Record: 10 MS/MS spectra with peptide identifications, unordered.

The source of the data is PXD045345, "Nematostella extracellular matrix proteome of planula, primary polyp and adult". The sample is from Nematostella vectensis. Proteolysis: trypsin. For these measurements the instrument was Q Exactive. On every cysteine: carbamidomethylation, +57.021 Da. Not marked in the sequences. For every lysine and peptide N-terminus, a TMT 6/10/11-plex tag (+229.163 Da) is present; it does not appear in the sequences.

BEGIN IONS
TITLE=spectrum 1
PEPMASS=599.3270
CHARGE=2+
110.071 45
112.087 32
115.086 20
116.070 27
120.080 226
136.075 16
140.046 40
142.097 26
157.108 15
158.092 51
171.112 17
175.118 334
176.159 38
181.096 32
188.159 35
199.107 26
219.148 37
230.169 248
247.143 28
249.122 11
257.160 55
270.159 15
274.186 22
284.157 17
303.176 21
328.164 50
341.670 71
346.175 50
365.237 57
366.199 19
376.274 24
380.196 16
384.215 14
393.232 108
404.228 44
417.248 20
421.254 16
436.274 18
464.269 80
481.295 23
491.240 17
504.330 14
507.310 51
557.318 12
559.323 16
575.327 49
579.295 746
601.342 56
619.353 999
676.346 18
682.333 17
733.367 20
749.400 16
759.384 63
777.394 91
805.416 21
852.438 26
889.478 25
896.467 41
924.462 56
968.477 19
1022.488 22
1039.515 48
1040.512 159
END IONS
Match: YADPTFVR
Match probability: 0.99
Precursor mass error: +0.2 ppm | Protein: Uncharacterized protein (NEMVEDRAFT_v1g104733, A7S504) | Stretches of unproven order: none
Peak identities: 112.087 imm. R-NH3 | 120.080 imm. F | 136.075 imm. Y | 157.108 y(1)-H2O | 158.092 y(1)-NH3 | 171.112 int PT-CO | 175.118 y(1) | 181.096 int PT-H2O | 199.107 int PT | 219.148 int FV-CO | 230.169 cleaved tag | 247.143 int FV | 249.122 int TF | 257.160 y(2)-NH3 | 274.186 y(2) | 328.164 int PTF-H2O | 346.175 int PTF | 365.237 a(1) | 393.232 b(1) | 404.228 y(3)-NH3 | 421.254 y(3) | 436.274 a(2) | 464.269 b(2) | 579.295 b(3) | 601.342 y(5)-H2O | 619.353 y(5) | 676.346 b(4) | 749.400 a(5) | 759.384 b(5)-H2O | 777.394 b(5) | 805.416 y(7) | 896.467 a(6) | 924.462 b(6)

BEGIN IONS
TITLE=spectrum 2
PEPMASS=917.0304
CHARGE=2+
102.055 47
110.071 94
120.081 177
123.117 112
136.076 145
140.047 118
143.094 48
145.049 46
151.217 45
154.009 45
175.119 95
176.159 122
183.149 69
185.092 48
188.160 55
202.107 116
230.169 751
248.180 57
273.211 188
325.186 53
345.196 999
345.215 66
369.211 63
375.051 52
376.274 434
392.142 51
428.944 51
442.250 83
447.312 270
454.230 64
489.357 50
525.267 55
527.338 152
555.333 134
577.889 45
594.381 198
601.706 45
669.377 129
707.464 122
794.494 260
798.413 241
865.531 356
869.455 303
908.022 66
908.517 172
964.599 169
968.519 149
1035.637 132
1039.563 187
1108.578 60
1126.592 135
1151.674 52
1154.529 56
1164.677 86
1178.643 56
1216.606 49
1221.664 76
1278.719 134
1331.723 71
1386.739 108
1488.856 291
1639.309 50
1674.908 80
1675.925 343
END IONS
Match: DPINEAVASLFAK
Match probability: 0.99
Precursor mass error: +0.7 ppm | Protein: Myosin motor domain-containing protein (NEMVEDRAFT_v1g4553, A7RUF9) | Stretches of unproven order: none
Peak identities: 102.055 imm. E | 120.081 imm. F | 230.169 cleaved tag | 325.186 int PIN | 345.196 b(1) | 376.274 y(1) | 442.250 b(2) | 447.312 y(2) | 454.230 int PINE | 525.267 int PINEA | 527.338 a(3) | 555.333 b(3) | 594.381 y(3) | 669.377 b(4) | 707.464 y(4) | 794.494 y(5) | 798.413 b(5) | 865.531 y(6) | 869.455 b(6) | 908.022 prec-H2O^2 | 908.517 prec-NH3^2 | 964.599 y(7) | 968.519 b(7) | 1035.637 y(8) | 1039.563 b(8) | 1108.578 b(9)-H2O | 1126.592 b(9) | 1164.677 y(9) | 1221.664 b(10)-H2O | 1278.719 y(10) | 1386.739 b(11) | 1488.856 y(12)

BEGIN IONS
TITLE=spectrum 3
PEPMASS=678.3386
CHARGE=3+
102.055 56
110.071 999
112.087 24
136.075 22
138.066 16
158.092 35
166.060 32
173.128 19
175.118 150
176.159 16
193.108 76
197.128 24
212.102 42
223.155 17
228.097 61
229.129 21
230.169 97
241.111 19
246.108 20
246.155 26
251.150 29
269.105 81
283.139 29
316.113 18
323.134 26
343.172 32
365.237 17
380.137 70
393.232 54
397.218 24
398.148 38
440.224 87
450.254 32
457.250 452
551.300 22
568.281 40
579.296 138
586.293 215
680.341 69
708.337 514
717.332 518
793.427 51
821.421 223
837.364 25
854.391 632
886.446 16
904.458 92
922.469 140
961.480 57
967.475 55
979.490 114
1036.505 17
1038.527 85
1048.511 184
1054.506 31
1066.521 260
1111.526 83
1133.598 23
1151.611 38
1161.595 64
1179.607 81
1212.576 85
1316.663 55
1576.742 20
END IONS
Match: YGEEITGSIHMEPNAR
Match probability: 0.99
Precursor mass error: +2.6 ppm | Protein: type I protein arginine methyltransferase (NEMVEDRAFT_v1g179399, A7RLI7) | Stretches of unproven order: P13-N14
Peak identities: 102.055 imm. E | 110.071 imm. H | 112.087 imm. R-NH3 | 136.075 imm. Y | 158.092 y(1)-NH3 | 175.118 y(1) | 212.102 int PN | 223.155 int IH-CO | 228.097 int TGS-H2O | 229.129 y(4)^2 | 230.169 cleaved tag | 241.111 int HM-CO | 246.108 int TGS | 246.155 y(2) | 251.150 int IH | 269.105 int HM | 283.139 int PNA | 316.113 int GEE | 343.172 y(3)-NH3 | 365.237 a(1) | 380.137 int HME-H2O | 393.232 b(1) | 398.148 int HME | 440.224 y(4)-NH3 | 450.254 b(2) | 457.250 y(4) | 551.300 a(3) | 568.281 y(5)-H2O | 579.296 b(3) | 586.293 y(5) | 680.341 a(4) | 708.337 b(4) | 717.332 y(6) | 793.427 a(5) | 821.421 b(5) | 837.364 y(7)-NH3 | 854.391 y(7) | 904.458 b(6)-H2O | 922.469 b(6) | 961.480 b(7)-H2O | 967.475 y(8) | 979.490 b(7) | 1036.505 y(9)-H2O | 1038.527 a(8) | 1048.511 b(8)-H2O | 1054.506 y(9) | 1066.521 b(8) | 1111.526 y(10) | 1151.611 a(9) | 1161.595 b(9)-H2O | 1179.607 b(9) | 1212.576 y(11) | 1316.663 b(10) | 1576.742 b(12)

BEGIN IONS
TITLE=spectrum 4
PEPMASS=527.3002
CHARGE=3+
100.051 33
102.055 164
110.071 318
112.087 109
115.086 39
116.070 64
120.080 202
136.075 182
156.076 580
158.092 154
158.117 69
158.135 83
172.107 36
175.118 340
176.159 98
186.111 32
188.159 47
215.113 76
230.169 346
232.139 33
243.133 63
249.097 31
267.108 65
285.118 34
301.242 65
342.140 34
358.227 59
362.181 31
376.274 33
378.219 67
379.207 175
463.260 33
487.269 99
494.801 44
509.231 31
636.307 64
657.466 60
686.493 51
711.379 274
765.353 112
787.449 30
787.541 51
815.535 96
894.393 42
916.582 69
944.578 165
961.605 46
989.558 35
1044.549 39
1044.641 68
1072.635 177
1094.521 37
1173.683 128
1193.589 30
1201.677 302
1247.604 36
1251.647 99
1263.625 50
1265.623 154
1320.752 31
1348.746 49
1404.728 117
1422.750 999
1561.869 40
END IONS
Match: VKEEQEFGR
Match probability: 0.99
Precursor mass error: +1.0 ppm | Protein: Pericentriolar material 1 protein C-terminal domain-containing protein (NEMVEDRAFT_v1g228836, A7RVK9) | Stretches of unproven order: none
Peak identities: 102.055 imm. E | 112.087 imm. R-NH3 | 120.080 imm. F | 158.092 y(1)-NH3 | 175.118 y(1) | 215.113 y(2)-NH3 | 230.169 cleaved tag | 232.139 y(2) | 301.242 a(1) | 362.181 y(3)-NH3 | 379.207 y(3) | 636.307 y(5) | 686.493 b(2) | 765.353 y(6) | 787.541 a(3) | 815.535 b(3) | 894.393 y(7) | 916.582 a(4) | 944.578 b(4) | 1044.641 a(5) | 1072.635 b(5) | 1173.683 a(6) | 1201.677 b(6) | 1251.647 y(8) | 1320.752 a(7) | 1348.746 b(7)

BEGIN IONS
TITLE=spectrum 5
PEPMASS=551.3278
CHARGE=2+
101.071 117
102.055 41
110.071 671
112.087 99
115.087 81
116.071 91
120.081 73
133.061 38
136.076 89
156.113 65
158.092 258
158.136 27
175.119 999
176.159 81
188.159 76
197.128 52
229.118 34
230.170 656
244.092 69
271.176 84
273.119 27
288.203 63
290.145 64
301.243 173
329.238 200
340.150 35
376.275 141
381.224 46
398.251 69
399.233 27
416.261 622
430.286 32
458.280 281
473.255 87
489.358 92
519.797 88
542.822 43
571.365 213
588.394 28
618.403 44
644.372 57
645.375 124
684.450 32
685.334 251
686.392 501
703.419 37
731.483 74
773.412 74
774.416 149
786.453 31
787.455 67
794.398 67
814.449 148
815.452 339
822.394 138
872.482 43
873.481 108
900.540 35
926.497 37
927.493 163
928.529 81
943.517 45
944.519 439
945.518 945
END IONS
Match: VELDQLR
Match probability: 0.99
Precursor mass error: +1.6 ppm | Protein: Transmembrane protein 214 (NEMVEDRAFT_v1g244785, A7SEU8) | Stretches of unproven order: none
Peak identities: 101.071 imm. Q | 102.055 imm. E | 112.087 imm. R-NH3 | 158.092 y(1)-NH3 | 175.119 y(1) | 230.170 cleaved tag | 271.176 y(2)-NH3 | 288.203 y(2) | 301.243 a(1) | 329.238 b(1) | 398.251 y(3)-H2O | 399.233 y(3)-NH3 | 416.261 y(3) | 430.286 a(2) | 458.280 b(2) | 571.365 b(3) | 644.372 y(5) | 686.392 b(4) | 773.412 y(6) | 786.453 a(5) | 814.449 b(5)

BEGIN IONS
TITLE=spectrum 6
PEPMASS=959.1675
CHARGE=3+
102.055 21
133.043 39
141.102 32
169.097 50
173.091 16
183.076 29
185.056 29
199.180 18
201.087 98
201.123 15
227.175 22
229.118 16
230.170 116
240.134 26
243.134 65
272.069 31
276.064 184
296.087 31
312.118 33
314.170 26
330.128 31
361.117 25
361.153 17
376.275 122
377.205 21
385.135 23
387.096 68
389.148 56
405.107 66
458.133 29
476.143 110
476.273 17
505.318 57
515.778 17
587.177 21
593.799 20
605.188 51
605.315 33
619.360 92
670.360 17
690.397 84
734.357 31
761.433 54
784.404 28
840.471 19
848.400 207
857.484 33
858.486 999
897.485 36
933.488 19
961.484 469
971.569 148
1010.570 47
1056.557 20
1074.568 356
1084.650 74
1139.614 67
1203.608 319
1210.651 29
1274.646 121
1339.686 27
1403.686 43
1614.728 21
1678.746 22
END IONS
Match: M[Oxidation]VEENLLEAECDILIPAANEK
Match probability: 0.99
Precursor mass error: +1.6 ppm | Protein: Glutamate dehydrogenase (NEMVEDRAFT_v1g243194, A7S6F3) | Stretches of unproven order: C11-D12
Peak identities: 102.055 imm. E | 133.043 imm. C(cam) | 141.102 int PA-CO | 169.097 int PA | 173.091 int EA-CO | 183.076 int EA-H2O | 199.180 int LL-CO | 201.087 int EA | 201.123 int VE-CO | 227.175 int LL | 229.118 int VE | 230.170 cleaved tag | 240.134 int PAA | 243.134 int LE | 276.064 int CD | 312.118 int EAE-H2O | 314.170 int LEA | 330.128 int EAE | 361.117 int AEC | 376.275 y(1) | 377.205 b(1) | 387.096 int ECD-H2O | 389.148 int CDI | 405.107 int ECD | 476.143 int AECD | 476.273 b(2) | 505.318 y(2) | 605.315 b(3) | 619.360 y(3) | 670.360 b(4)-CH4SO | 690.397 y(4) | 734.357 b(4) | 761.433 y(5) | 784.404 b(5)-CH4SO | 840.471 y(6)-H2O | 848.400 b(5) | 858.486 y(6) | 897.485 b(6)-CH4SO | 933.488 a(6) | 961.484 b(6) | 971.569 y(7) | 1010.570 b(7)-CH4SO | 1056.557 b(7)-H2O | 1074.568 b(7) | 1084.650 y(8) | 1139.614 b(8)-CH4SO | 1203.608 b(8) | 1210.651 b(9)-CH4SO | 1274.646 b(9) | 1339.686 b(10)-CH4SO | 1403.686 b(10) | 1678.746 b(12)

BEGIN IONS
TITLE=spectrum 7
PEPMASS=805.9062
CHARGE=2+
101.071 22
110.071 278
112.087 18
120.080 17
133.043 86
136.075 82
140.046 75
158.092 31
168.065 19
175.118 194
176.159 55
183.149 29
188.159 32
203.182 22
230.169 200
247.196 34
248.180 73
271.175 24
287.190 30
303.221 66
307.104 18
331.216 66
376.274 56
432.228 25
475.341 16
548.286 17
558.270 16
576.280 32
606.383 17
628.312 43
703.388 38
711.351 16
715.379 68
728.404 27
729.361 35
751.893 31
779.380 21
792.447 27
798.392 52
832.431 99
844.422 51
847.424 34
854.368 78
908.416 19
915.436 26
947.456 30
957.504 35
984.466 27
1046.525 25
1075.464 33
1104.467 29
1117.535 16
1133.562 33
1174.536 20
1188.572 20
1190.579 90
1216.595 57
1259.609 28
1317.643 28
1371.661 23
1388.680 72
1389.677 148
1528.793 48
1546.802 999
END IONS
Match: TM[Oxidation]SVDELCAAIR
Match probability: 0.99
Precursor mass error: -1.8 ppm | Protein: RNA-binding protein RO60 (NEMVEDRAFT_v1g199545, A7RN19) | Stretches of unproven order: L7-I11
Peak identities: 112.087 imm. R-NH3 | 133.043 imm. C(cam) | 158.092 y(1)-NH3 | 175.118 y(1) | 230.169 cleaved tag | 271.175 y(2)-NH3 | 303.221 a(1) | 331.216 b(1) | 703.388 y(6) | 715.379 b(5)-CH4SO | 779.380 b(5) | 832.431 y(7) | 844.422 b(6)-CH4SO | 908.416 b(6) | 947.456 y(8) | 957.504 b(7)-CH4SO | 1046.525 y(9) | 1117.535 b(8)-CH4SO | 1133.562 y(10) | 1188.572 b(9)-CH4SO | 1216.595 y(11)-CH4SO | 1259.609 b(10)-CH4SO

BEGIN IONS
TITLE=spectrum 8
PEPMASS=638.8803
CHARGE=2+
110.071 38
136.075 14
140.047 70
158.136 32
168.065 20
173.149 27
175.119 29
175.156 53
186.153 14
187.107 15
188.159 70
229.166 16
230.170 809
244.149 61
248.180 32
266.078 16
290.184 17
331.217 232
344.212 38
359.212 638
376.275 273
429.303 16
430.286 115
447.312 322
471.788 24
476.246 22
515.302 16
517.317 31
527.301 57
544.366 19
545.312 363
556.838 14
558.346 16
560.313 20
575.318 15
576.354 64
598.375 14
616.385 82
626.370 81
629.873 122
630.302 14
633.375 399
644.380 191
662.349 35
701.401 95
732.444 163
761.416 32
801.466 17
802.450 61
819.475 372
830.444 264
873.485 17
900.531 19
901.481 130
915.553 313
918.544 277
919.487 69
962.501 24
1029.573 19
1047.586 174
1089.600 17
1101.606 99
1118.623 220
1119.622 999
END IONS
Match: EVSVGEAK
Match probability: 0.99
Precursor mass error: +1.6 ppm | Protein: small monomeric GTPase (NEMVEDRAFT_v1g195002, A7SZN4) | Stretches of unproven order: none
Peak identities: 187.107 int VS | 230.170 cleaved tag | 331.217 a(1) | 359.212 b(1) | 376.275 y(1) | 429.303 y(2)-H2O | 430.286 a(2) | 447.312 y(2) | 517.317 a(3) | 527.301 b(3)-H2O | 545.312 b(3) | 558.346 y(3)-H2O | 576.354 y(3) | 616.385 a(4) | 626.370 b(4)-H2O | 629.873 prec-H2O^2 | 633.375 y(4) | 644.380 b(4) | 701.401 b(5) | 732.444 y(5) | 801.466 y(6)-H2O | 802.450 y(6)-NH3 | 819.475 y(6) | 830.444 b(6) | 873.485 a(7) | 900.531 y(7)-H2O | 901.481 b(7) | 918.544 y(7)

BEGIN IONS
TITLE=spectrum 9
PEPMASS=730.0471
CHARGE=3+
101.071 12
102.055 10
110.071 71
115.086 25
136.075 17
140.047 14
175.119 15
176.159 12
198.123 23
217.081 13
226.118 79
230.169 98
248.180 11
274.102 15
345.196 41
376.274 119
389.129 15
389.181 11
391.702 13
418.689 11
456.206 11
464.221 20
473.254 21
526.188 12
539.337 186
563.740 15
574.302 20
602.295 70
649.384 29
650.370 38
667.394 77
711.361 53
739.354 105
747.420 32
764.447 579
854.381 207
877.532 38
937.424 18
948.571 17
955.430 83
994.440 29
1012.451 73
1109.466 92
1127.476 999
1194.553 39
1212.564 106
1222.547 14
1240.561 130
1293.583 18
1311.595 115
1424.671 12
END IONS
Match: DQEHDTGDIALPQYK
Match probability: 0.99
Precursor mass error: -0.9 ppm | Protein: Tudor domain-containing protein (NEMVEDRAFT_v1g214512, A7SMF2) | Stretches of unproven order: none
Peak identities: 101.071 imm. Q | 102.055 imm. E | 110.071 imm. H | 136.075 imm. Y | 198.123 int PQ-CO | 217.081 int DT | 226.118 int PQ | 230.169 cleaved tag | 274.102 int DTG | 345.196 b(1) | 376.274 y(1) | 389.129 int DTGD | 389.181 int PQY | 418.689 b(5)-H2O^2 | 473.254 b(2) | 539.337 y(2) | 574.302 a(3) | 602.295 b(3) | 649.384 y(3)-H2O | 650.370 y(3)-NH3 | 667.394 y(3) | 711.361 a(4) | 739.354 b(4) | 747.420 y(4)-NH3 | 764.447 y(4) | 854.381 b(5) | 877.532 y(5) | 937.424 b(6)-H2O | 948.571 y(6) | 955.430 b(6) | 994.440 b(7)-H2O | 1012.451 b(7) | 1109.466 b(8)-H2O | 1127.476 b(8) | 1212.564 a(9) | 1222.547 b(9)-H2O | 1240.561 b(9) | 1293.583 b(10)-H2O | 1311.595 b(10) | 1424.671 b(11)

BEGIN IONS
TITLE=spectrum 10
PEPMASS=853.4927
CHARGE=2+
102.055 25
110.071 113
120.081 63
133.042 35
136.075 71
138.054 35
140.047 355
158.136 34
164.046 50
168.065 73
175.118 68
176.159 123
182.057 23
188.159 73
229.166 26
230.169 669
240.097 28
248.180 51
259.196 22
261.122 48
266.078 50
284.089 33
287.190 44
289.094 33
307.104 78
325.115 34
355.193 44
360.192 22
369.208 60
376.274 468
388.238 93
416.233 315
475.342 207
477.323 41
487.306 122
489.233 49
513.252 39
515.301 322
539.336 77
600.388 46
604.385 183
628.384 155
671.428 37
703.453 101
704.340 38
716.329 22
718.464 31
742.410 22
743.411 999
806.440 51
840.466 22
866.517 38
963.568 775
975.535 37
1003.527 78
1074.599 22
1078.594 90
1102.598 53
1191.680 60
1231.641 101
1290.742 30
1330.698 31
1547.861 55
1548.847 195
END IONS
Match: GEVIDPYVEVK
Match probability: 0.99
Precursor mass error: +0.3 ppm | Protein: Phosphoinositide phospholipase C (NEMVEDRAFT_v1g114299, A7SDH9) | Stretches of unproven order: none
Peak identities: 102.055 imm. E | 136.075 imm. Y | 230.169 cleaved tag | 259.196 a(1) | 261.122 int PY | 287.190 b(1) | 360.192 int PYV | 376.274 y(1) | 388.238 a(2) | 416.233 b(2) | 475.342 y(2) | 487.306 a(3) | 489.233 int IDPY | 515.301 b(3) | 600.388 a(4) | 604.385 y(3) | 628.384 b(4) | 703.453 y(4) | 743.411 b(5) | 840.466 b(6) | 866.517 y(5) | 963.568 y(6) | 975.535 a(7) | 1003.527 b(7) | 1074.599 a(8) | 1078.594 y(7) | 1102.598 b(8) | 1191.680 y(8) | 1231.641 b(9) | 1290.742 y(9) | 1330.698 b(10)